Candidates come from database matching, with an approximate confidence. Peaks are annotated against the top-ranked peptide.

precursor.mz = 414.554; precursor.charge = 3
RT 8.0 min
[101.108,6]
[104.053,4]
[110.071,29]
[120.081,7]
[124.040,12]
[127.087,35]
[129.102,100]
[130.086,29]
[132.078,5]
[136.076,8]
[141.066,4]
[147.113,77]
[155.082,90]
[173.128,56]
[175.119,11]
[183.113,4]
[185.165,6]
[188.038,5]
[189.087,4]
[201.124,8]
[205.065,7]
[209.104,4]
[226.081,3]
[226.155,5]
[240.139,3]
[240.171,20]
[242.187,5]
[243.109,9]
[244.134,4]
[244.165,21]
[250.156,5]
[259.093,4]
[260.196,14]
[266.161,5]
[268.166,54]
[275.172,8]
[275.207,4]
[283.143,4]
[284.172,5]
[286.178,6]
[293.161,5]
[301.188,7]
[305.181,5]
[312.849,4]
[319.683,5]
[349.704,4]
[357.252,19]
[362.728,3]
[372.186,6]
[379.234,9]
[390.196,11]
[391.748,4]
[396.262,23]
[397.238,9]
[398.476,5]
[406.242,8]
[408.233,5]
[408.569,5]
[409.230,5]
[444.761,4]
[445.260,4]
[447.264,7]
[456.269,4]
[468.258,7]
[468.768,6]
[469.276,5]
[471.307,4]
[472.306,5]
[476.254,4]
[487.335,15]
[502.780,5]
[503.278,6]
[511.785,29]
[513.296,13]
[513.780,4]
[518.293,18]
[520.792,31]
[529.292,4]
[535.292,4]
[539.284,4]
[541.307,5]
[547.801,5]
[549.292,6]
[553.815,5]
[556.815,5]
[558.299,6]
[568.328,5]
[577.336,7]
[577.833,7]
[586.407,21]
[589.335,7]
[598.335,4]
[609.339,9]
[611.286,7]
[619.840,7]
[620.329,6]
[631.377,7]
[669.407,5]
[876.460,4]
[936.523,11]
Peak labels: y1 147.113, y3 275.172, y4 390.196, y5 518.293, y6 631.377, y9++ 444.761, y10++ 513.296, y1-H2O 129.102, y1-NH3 130.086, y2-NH3 201.124, y4-H2O 372.186, a2 189.087, K immonium 101.108, H immonium 110.071, y9++ isotope 445.260
Candidates:
1. SEHSGIIKDGAK [very strong]
Modified residues: none
Bond coverage: 7 of 11
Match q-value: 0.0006
From protein: Methylcrotonoyl-CoA carboxylase (Celly_2700, F0RAF4)
Protein positions: 391-402
Observed mass: 1240.640 Da
Order taken from the database: S1-E2, S4-I6, G10-A11

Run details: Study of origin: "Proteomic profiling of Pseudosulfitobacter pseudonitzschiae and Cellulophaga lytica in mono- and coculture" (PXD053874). Species listed for the study: Cellulophaga lytica and Pseudosulfitobacter pseudonitzschiae. Conditions of this sample: material: cells from agar colonies; medium: RMAR agar (1.2% agar). Protein digestion was performed with trypsin. Setup: Orbitrap Exploris 480, HCD.